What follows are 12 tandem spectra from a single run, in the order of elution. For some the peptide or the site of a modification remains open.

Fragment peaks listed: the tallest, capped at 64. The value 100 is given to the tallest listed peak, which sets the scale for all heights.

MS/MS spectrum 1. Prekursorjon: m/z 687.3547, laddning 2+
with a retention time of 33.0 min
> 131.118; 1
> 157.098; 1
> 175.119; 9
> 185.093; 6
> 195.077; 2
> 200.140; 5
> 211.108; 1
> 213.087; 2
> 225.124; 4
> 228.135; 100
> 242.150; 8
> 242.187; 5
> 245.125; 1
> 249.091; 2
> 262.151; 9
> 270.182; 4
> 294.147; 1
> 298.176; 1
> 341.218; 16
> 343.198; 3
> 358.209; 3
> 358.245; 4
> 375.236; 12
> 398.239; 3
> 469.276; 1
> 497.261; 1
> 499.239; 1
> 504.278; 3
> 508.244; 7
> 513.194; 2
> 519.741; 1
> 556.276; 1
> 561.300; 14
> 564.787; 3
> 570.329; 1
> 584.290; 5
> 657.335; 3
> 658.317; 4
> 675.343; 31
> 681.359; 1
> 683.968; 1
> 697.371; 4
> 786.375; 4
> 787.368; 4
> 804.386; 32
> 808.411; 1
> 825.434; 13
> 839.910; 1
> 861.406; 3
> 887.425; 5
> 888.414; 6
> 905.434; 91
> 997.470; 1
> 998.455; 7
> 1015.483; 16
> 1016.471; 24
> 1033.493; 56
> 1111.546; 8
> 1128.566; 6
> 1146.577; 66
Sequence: AK(fo)LQTENGELSR [85%]; alternatively (fo)-AKLQTENGELSR [5%]
The fragments leave the site open.
Intensity explained: 88%
Bond coverage: 10 of 11
Protein match: Myosin-7 (Myh7, Q91Z83)
Matched peaks (top candidate): 175.12 (y1), 200.14 (a2), 211.11 (b2-17), 228.14 (b2), 242.15 (int. LQ), 242.19 (int. K(fo)L-28), 245.13 (y2-17), 262.15 (y2), 270.18 (int. K(fo)L), 341.22 (b3), 343.20 (int. LQT), 358.21 (y3-17), 375.24 (y3), 398.24 (int. K(fo)LQ), 469.28 (b4), 504.28 (y4), 508.24 (y9-18^2), 561.30 (y5), 564.79 (y10-18^2), 570.33 (b5), 657.34 (y6-18), 658.32 (y6-17), 675.34 (y6), 681.36 (b6-18), 786.38 (y7-18), 804.39 (y7), 887.43 (y8-18), 888.41 (y8-17), 905.43 (y8), 1015.48 (y9-18), 1016.47 (y9-17), 1033.49 (y9), 1128.57 (y10-18), 1146.58 (y10)

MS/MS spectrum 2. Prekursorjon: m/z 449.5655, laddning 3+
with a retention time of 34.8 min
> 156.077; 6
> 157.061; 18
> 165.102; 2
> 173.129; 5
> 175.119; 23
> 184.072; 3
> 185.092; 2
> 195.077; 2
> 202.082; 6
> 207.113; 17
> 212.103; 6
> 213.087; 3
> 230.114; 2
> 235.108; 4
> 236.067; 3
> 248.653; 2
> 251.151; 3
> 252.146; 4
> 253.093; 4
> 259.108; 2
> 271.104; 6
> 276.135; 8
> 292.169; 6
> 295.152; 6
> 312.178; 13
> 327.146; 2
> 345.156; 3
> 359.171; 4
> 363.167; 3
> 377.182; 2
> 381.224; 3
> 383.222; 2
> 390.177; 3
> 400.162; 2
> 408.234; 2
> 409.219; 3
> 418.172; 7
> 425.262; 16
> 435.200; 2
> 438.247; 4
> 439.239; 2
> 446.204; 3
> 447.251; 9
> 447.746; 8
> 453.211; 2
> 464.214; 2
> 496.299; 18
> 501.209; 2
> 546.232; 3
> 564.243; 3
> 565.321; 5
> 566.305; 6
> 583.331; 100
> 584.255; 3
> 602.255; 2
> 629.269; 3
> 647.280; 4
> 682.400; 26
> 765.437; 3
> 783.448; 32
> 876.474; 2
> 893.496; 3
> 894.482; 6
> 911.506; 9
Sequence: (cam)-GSSFQTVSALHR [75%]; alternatively other [25%]
Matched peaks: 175.12 (y1), 184.07 (b2-18), 202.08 (b2), 207.11 (int. SF-28), 212.10 (int. QT-18), 230.11 (int. QT), 235.11 (int. SF), 248.65 (y4^2), 251.15 (int. LH), 271.10 (b3-18), 276.14 (int. FQ), 292.17 (y5^2), 295.15 (y2-17), 312.18 (y2), 345.16 (int. SFQ-18), 359.17 (int. FQT-18), 363.17 (int. SFQ), 377.18 (int. FQT), 383.22 (y7-18^2), 408.23 (y3-17), 409.22 (int. SALH), 418.17 (b4-18), 425.26 (y3), 447.25 (y8-18^2), 447.75 (y8-17^2), 464.21 (int. SFQT), 496.30 (y4), 546.23 (b5-18), 564.24 (b5), 565.32 (y5-18), 566.31 (y5-17), 583.33 (y5), 647.28 (b6-18), 682.40 (y6), 765.44 (y7-18), 783.45 (y7), 893.50 (y8-18), 894.48 (y8-17), 911.51 (y8)

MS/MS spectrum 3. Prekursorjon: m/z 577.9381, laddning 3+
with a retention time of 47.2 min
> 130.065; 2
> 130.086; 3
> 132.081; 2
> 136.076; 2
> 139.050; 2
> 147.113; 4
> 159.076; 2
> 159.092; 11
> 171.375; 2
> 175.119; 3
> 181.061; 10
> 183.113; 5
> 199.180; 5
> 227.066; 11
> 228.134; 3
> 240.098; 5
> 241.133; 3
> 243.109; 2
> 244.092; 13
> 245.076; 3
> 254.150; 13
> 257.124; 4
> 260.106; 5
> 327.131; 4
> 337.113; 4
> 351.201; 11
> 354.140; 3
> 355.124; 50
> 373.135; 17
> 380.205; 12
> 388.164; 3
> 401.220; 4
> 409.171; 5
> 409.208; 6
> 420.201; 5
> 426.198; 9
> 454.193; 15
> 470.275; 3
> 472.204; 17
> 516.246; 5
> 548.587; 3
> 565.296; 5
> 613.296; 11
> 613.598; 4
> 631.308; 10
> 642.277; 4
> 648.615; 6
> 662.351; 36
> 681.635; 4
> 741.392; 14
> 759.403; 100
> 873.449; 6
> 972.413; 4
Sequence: EDQVMQQNPPK(fo)FDK [90%]
Intensity explained: 75%
Bond coverage: 9 of 13
Matched peaks: 130.09 (y1-17), 147.11 (y1), 227.07 (b2-18), 228.13 (int. QV), 243.11 (int. QN), 244.09 (int. DQ), 245.08 (b2), 254.15 (int. PK(fo)), 257.12 (int. QQ), 260.11 (int. MQ), 351.20 (int. PPK(fo)), 355.12 (b3-18), 373.14 (b3), 380.21 (y6^2), 388.16 (int. MQQ), 401.22 (int. PK(fo)F), 409.21 (y3), 454.19 (b4-18), 472.20 (b4), 516.25 (int. PK(fo)FD), 565.30 (y4), 613.30 (int. PPK(fo)FD), 662.35 (y5), 741.39 (y6-18), 759.40 (y6), 873.45 (y7)

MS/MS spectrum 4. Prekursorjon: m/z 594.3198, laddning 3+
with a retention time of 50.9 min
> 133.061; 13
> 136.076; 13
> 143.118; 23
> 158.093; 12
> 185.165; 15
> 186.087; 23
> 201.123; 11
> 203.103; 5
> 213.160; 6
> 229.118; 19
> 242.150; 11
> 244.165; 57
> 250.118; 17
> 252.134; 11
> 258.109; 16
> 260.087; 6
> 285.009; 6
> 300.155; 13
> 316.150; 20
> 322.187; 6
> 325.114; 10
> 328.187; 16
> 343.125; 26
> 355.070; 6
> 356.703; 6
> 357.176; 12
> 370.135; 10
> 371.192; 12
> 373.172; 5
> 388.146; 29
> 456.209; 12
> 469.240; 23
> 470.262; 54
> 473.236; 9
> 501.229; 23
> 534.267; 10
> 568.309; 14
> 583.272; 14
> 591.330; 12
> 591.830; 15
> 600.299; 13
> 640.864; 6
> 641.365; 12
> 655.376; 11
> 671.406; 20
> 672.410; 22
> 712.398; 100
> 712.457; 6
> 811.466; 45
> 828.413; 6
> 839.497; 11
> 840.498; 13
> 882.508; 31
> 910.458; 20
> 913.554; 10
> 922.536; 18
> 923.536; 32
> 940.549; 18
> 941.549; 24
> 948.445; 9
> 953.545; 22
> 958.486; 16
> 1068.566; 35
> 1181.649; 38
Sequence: (cam)-AGSDLVLDAAVGGKPEPK [65%]; alternatively other [35%]
Matched peaks: 158.09 (a2), 185.17 (int. LV-28), 186.09 (b2), 201.12 (int. DL-28), 213.16 (int. LV), 229.12 (int. DL), 242.15 (int. AAV), 244.17 (y2), 258.11 (int. DAA), 260.09 (int. GSD), 300.16 (int. LDA), 316.15 (int. SDL), 328.19 (int. DLV), 356.70 (y7^2), 357.18 (int. DAAV), 370.14 (b4-18), 371.19 (int. LDAA), 373.17 (int. GSDL), 388.15 (b4), 470.26 (y4), 473.24 (a5), 501.23 (b5), 591.33 (y12^2), 591.83 (y12^2 iso1), 600.30 (b6), 640.86 (y13^2), 655.38 (y6), 712.40 (y7), 811.47 (y8), 828.41 (b8), 882.51 (y9), 953.55 (y10), 1068.57 (y11), 1181.65 (y12)

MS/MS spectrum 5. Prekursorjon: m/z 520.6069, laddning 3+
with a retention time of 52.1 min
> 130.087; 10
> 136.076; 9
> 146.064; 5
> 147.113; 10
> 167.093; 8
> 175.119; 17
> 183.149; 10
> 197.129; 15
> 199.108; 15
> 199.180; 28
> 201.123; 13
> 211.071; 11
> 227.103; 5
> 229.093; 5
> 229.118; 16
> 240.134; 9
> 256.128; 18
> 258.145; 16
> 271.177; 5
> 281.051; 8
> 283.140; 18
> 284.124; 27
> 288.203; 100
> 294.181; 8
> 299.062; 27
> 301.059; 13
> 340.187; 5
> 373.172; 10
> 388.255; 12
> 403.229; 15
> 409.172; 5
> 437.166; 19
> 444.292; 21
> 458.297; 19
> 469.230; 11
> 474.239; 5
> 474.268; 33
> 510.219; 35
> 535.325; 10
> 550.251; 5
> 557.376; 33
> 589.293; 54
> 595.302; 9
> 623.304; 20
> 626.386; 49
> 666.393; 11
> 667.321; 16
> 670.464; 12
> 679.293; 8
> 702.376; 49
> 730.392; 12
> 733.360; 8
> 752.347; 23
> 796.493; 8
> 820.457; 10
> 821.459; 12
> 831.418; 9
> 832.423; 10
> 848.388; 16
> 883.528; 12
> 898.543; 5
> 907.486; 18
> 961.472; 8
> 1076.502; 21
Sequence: LLGSIDIDH(cam)TQYK [35%]; alternatively other [65%]
Matched peaks: 130.09 (y1-17), 136.08 (imm. Y), 147.11 (y1), 199.18 (a2), 595.30 (y9^2), 667.32 (y11^2), 733.36 (y5), 848.39 (y6), 961.47 (y7), 1076.50 (y8)

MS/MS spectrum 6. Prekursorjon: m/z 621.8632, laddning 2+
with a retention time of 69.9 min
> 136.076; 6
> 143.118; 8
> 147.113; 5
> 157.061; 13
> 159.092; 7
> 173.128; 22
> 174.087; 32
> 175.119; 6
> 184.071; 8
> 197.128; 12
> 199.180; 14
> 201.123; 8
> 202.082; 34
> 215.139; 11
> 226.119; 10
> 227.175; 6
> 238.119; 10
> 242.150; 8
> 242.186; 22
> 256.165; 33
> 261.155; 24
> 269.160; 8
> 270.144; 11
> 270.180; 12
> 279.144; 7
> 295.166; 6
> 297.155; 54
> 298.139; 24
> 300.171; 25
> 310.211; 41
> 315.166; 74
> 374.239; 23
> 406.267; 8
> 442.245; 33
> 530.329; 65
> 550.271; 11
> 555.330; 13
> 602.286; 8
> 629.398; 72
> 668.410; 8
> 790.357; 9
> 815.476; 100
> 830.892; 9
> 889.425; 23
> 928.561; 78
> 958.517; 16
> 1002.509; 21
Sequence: NSILWVK(fo)LNK [90%]
Intensity explained: 74%
Bond coverage: 8 of 9
Protein match: Titin (Ttn, A2ASS6)
Matched peaks: 147.11 (y1), 159.09 (imm. W), 173.13 (int. SI-28), 174.09 (a2), 184.07 (b2-18), 199.18 (int. IL-28), 201.12 (int. SI), 202.08 (b2), 227.18 (int. IL), 242.19 (int. K(fo)L-28), 256.17 (int. VK(fo)), 261.16 (y2), 270.18 (int. K(fo)L), 297.16 (b3-18), 298.14 (b3-17), 300.17 (int. LW), 315.17 (b3), 374.24 (y3), 442.25 (int. WVK(fo)), 530.33 (y4), 555.33 (int. LWVK(fo)), 629.40 (y5), 815.48 (y6), 928.56 (y7)

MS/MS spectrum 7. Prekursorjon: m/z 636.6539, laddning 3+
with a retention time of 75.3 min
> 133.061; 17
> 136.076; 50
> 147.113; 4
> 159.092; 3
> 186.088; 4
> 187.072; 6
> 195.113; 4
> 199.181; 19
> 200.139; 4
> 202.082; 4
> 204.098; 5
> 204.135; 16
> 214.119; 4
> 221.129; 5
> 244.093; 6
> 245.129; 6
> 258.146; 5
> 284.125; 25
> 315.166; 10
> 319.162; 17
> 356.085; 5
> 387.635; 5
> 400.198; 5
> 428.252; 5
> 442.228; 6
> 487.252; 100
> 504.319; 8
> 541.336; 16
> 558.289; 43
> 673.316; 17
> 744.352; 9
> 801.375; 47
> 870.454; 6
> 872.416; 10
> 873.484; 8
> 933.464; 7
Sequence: LLSNLFANYAGADAPAD(cam)K [45%]; alternatively LLSNLFANYAGADAPADK(cam) [25%]; alternatively other [30%]
The fragments leave the site open.
Matched peaks (top candidate): 136.08 (imm. Y), 147.11 (y1), 186.09 (int. AN), 187.07 (int. AD), 199.18 (a2), 202.08 (int. SN), 244.09 (int. AD(cam)), 284.13 (int. DAP), 315.17 (int. LSN), 319.16 (y2), 428.25 (b4), 487.25 (y4), 541.34 (b5), 558.29 (y5), 673.32 (y6), 744.35 (y7), 801.38 (y8), 872.42 (y9), 873.48 (b8)

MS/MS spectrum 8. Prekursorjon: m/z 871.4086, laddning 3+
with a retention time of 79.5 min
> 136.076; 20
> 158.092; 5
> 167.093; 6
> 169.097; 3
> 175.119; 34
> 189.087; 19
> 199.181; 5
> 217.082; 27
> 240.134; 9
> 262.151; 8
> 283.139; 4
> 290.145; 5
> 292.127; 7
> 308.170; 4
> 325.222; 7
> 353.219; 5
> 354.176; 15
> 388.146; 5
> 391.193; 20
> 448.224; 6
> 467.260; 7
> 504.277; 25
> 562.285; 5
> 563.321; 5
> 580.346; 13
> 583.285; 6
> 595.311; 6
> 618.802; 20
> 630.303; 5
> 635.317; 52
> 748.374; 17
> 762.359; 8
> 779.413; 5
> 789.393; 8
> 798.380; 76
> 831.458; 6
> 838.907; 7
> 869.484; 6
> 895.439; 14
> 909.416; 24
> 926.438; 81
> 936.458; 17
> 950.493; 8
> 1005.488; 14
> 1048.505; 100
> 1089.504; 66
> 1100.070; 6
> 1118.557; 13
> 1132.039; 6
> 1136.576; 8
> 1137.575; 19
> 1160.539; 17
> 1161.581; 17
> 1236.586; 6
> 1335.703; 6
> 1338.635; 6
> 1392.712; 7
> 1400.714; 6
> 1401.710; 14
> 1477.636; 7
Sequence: SEAPPH(cam)IFSISDNAYQYMLTDR [70%]; alternatively other [30%]
Matched peaks: 136.08 (imm. Y), 158.09 (y1-17), 169.10 (int. AP), 175.12 (y1), 189.09 (a2), 217.08 (b2), 290.15 (y2), 292.13 (int. YQ), 308.17 (int. H(cam)I), 388.15 (int. SDNA), 391.19 (y3), 504.28 (y4), 635.32 (y5), 762.36 (b14^2), 789.39 (b7), 798.38 (y6), 909.42 (y7-17), 926.44 (y7), 936.46 (b8), 1089.50 (y8), 1118.56 (b10-18), 1136.58 (b10), 1160.54 (y9), 1338.64 (b12)

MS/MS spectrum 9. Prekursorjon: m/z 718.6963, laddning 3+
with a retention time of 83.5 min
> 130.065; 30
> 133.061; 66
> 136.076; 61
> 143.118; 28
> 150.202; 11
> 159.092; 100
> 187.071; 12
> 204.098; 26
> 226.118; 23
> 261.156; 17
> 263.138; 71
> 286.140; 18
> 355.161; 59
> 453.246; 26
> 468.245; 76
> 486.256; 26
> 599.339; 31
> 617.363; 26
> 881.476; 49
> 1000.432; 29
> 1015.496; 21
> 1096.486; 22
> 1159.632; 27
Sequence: (cam)-IDSIISQDSAWYTATAINK [40%]; alternatively other [60%]
Matched peaks: 136.08 (imm. Y), 143.12 (a1), 159.09 (imm. W), 261.16 (y2), 286.14 (b2), 355.16 (b3-18), 468.25 (b4-18), 486.26 (b4), 599.34 (b5), 617.36 (y6), 881.48 (y8)

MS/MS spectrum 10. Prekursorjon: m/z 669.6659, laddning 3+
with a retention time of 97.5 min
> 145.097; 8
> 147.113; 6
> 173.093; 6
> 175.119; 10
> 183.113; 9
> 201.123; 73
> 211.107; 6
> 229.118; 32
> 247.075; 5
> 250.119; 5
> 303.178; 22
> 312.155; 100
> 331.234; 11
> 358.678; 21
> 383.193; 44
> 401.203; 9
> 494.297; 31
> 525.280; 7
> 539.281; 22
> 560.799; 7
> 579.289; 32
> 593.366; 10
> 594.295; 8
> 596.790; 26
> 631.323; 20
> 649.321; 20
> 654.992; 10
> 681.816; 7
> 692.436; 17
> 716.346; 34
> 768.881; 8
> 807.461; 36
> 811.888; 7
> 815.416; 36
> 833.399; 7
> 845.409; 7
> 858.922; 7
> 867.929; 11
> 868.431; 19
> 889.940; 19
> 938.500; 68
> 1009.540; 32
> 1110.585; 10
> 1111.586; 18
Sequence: DLLELQTLIDVHFEQR and a calcium ion in place of two protons (+37.947 Da), position not fixed by the fragments [90%]
Protein match: Troponin T, slow skeletal muscle (Tnnt1, O88346)
Matched peaks: 175.12 (y1), 201.12 (a2), 211.11 (b2-18), 229.12 (b2), 303.18 (y2), 358.68 (y5^2), 579.29 (y4), 631.32 (y15^3), 716.35 (y5), 768.88 (y12^2), 815.42 (y6), 833.40 (y13^2), 889.94 (y14^2)

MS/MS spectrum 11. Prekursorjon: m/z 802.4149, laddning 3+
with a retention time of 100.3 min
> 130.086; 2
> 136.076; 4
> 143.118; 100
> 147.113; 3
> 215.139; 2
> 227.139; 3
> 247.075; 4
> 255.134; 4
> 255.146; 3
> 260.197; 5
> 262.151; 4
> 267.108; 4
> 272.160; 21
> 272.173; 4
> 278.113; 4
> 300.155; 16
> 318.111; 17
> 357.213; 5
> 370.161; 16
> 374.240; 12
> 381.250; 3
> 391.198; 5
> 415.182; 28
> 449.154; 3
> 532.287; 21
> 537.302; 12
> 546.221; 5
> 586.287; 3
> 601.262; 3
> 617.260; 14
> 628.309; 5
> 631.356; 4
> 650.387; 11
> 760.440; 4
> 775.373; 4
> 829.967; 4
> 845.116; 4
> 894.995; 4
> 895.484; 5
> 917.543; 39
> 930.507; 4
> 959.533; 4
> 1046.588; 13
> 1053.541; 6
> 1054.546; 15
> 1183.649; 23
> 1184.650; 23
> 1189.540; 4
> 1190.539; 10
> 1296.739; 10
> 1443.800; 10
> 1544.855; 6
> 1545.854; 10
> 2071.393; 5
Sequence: (cam)-IEDMAMLTFLHEPAVLYNLK [65%]; alternatively IE(cam)DMAMLTFLHEPAVLYNLK [10%]; alternatively other [25%]
The fragments leave the site open.
Matched peaks (top candidate): 130.09 (y1-17), 136.08 (imm. Y), 143.12 (a1), 147.11 (y1), 215.14 (int. LT), 247.08 (int. DM), 260.20 (y2), 267.11 (int. HE), 272.16 (a2), 278.11 (int. YN), 300.16 (b2), 318.11 (int. DMA), 357.21 (y3-17), 374.24 (y3), 381.25 (int. PAVL), 391.20 (int. LYN), 415.18 (b3), 449.15 (int. DMAM), 537.30 (y4), 546.22 (b4), 617.26 (b5), 650.39 (y5), 895.00 (y15^2), 917.54 (y8), 930.51 (y16^2), 1046.59 (y9), 1053.54 (y18^2), 1183.65 (y10), 1184.65 (y10 iso1), 1296.74 (y11), 1443.80 (y12), 1544.86 (y13), 1545.85 (y13 iso1)

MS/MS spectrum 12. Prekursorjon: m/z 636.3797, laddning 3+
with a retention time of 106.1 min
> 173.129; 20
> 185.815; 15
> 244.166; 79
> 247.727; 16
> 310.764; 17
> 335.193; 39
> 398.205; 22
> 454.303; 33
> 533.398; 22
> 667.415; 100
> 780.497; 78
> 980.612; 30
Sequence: AGDSIVLSAISILGK(fo)PLPK [40%]; alternatively other [60%]
Matched peaks: 244.17 (y2), 454.30 (y4), 667.42 (y6), 780.50 (y7), 980.61 (y9)

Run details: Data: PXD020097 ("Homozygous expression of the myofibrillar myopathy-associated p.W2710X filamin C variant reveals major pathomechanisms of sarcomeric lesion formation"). The sample under study is from Mus musculus. Conditions of this sample: material: soleus muscle fiber sarcoplasm, laser-microdissected; extract: tryptic digest. The protease here was trypsin. Analysis was carried out on Q Exactive.